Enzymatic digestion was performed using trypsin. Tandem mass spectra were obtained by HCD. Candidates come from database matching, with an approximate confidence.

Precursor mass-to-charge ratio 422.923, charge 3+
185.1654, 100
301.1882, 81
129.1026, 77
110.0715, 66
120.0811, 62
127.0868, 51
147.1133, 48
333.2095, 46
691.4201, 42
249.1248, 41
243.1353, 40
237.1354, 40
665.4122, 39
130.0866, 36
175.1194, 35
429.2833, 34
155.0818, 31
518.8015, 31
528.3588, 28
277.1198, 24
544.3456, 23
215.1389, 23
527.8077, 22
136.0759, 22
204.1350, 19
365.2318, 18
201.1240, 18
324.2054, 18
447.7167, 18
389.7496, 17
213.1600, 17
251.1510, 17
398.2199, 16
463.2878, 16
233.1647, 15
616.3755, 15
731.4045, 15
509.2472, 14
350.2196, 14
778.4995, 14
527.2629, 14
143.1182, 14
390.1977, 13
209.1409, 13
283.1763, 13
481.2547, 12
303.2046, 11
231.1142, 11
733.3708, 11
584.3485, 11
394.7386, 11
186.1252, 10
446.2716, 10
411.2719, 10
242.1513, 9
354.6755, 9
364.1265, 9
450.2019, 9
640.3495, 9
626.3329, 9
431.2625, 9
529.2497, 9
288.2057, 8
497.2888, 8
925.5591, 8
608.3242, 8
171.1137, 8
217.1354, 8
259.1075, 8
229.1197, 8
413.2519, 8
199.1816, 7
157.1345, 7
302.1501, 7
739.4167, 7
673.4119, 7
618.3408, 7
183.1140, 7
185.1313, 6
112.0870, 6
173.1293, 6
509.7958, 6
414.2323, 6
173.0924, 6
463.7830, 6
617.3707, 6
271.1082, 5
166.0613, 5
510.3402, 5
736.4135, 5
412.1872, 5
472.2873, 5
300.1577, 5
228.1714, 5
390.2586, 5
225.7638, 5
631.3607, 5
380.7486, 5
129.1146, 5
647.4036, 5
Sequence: VIEFLHVKPGK, 0.99
Modifications: none; Calculated monoisotopic mass: 1265.7496 Da; Explained intensity: 48%; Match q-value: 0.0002; Neutral mass: 1265.747 Da; Residues whose order the peaks leave open: none
Identified fragments:
Imm-H	110.0715
Imm-F	120.0811
y1-H2O	129.1026
y1-NH3	130.0866
y1	147.1133
a2	185.1654
y2-H2O	186.1252
y2	204.1350
b2	213.1600
y3-H2O	283.1763
y3	301.1882
y6(2+)	333.2095
internal-LHV	350.2196
internal-HVK	365.2318
y7(2+)	389.7496
internal-FLH	398.2199
y4-H2O	411.2719
y4	429.2833
y8(2+)	463.2878
internal-FLHV	497.2888
y9-H2O(2+)	518.8015
internal-EFLH	527.2629
y9(2+)	527.8077
y10(2+)	584.3485
y6	665.4122
b6	739.4167
y7	778.4995
y8	925.5591